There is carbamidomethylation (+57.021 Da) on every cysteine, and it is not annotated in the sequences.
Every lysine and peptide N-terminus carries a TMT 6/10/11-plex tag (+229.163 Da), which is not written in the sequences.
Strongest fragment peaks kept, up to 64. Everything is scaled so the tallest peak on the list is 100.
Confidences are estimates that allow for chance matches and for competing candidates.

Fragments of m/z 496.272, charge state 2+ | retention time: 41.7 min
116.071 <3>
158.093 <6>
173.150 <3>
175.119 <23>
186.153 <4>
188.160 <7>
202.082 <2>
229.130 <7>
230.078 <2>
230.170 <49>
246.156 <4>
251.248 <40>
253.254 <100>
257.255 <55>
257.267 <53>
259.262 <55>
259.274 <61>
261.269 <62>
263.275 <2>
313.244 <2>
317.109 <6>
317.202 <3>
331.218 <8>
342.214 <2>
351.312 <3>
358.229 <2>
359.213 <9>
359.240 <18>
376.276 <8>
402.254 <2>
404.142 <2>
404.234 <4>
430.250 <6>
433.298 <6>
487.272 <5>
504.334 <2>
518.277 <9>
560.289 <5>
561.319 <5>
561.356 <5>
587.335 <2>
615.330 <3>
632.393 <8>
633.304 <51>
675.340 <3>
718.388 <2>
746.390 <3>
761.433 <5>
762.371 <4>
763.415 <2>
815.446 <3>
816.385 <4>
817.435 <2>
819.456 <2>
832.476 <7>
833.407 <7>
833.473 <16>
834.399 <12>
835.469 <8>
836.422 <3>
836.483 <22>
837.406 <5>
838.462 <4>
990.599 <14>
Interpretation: SSNDIAR
Est. probability: 99%
Elemental formula: C37[13C]4H71N12[15N]O15 | Monoisotopic mass: 990.5297 Da | Bonds covered: 6 of 6 | Neutral mass: 990.529 Da
Peak annotations: 158.09 [y1-17], 175.12 [y1], 229.13 [y2-17], 230.17 [tag ion], 246.16 [y2], 317.20 [b1], 342.21 [y3-17], 359.24 [y3], 404.23 [b2], 518.28 [b3], 633.30 [b4], 675.34 [y6], 718.39 [a5], 746.39 [b5]

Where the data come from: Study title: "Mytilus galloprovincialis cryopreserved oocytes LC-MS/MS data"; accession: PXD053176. Origin (species): Mytilus galloprovincialis. Sample conditions: material: oocytes; multiplexed conditions: seawater control, DMSO 1.5 M, ethylene glycol 1.5 M, each cryoprotectant with flash freezing or monitored slow freezing; fraction: 2. Proteins were subjected to digestion with trypsin. Instrument for these spectra: LTQ Orbitrap Elite.